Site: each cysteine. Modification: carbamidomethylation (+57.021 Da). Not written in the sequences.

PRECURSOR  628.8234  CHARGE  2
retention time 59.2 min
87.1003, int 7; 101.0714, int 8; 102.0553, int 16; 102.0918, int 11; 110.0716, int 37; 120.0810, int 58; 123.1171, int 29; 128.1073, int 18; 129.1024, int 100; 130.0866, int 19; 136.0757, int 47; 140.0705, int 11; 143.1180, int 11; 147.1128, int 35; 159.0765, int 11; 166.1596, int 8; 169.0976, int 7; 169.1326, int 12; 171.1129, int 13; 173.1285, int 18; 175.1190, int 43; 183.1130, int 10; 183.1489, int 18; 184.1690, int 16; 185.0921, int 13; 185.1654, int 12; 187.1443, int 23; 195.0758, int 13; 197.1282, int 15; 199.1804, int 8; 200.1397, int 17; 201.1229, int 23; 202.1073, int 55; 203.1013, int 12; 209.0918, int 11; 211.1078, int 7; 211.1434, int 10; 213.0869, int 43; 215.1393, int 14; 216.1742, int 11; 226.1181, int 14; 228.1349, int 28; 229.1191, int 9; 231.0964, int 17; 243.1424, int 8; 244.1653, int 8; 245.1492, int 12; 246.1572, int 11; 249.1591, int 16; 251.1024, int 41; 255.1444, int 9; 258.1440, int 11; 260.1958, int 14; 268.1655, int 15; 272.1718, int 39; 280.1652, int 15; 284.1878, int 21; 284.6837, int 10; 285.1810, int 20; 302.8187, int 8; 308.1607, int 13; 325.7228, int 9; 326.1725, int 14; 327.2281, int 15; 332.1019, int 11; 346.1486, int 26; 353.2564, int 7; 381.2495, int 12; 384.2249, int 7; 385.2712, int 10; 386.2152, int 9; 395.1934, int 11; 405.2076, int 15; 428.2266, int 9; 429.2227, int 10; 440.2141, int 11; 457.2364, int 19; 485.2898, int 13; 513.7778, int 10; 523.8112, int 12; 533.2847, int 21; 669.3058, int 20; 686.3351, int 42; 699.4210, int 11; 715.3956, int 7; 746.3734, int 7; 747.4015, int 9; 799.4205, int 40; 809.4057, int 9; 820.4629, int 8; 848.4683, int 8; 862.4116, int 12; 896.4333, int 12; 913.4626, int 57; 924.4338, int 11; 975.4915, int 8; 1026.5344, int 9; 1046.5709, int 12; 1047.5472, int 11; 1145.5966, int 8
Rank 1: ETLNLH(ox)FNPR
Estimated probability: 90%
Alternatives: none found
PTMs: oxidation on H6; Molecular formula: C55H85N17O17; Calculated monoisotopic mass: 1255.6309 Da; Mass error: +1.0 ppm; Intensity explained: 30%; Bond coverage: 8 of 9; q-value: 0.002; Protein: Galectin-2 (Lgals2, Q9CQW5); Protein positions: 40-49; Organism: Mus musculus; Stretches of unproven order: E1-T2
Ions assigned: a1 (102.0553); imm H (110.0716); imm F (120.0810); y1 (175.1190); a2 (203.1013); b2-H2O (213.0869); b2 (231.0964); y2-NH3 (255.1444); y2 (272.1718); b3-H2O (326.1725); y3 (386.2152); b4-H2O (440.2141); y7^2 (457.2364); y8^2 (513.7778); y4 (533.2847); y5-NH3 (669.3058); y5 (686.3351); y6 (799.4205); y7-NH3 (896.4333); y7 (913.4626)

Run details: The material is from Mus musculus. The study asks whether glycolipid- and galectin-driven (GL-Lect) endocytosis operates in mouse intestinal enterocytes. Galectins in jejunum enterocyte lysates were enriched with lactose beads and identified by MS. His-tagged galectin-3 bound to jejunum (versus PBS alone) was pulled down with Ni-NTA to identify its binding partners. Experimental condition: strain: C57BL/6; material: jejunum enterocytes. The protease used was trypsin. Fragmentation used: HCD.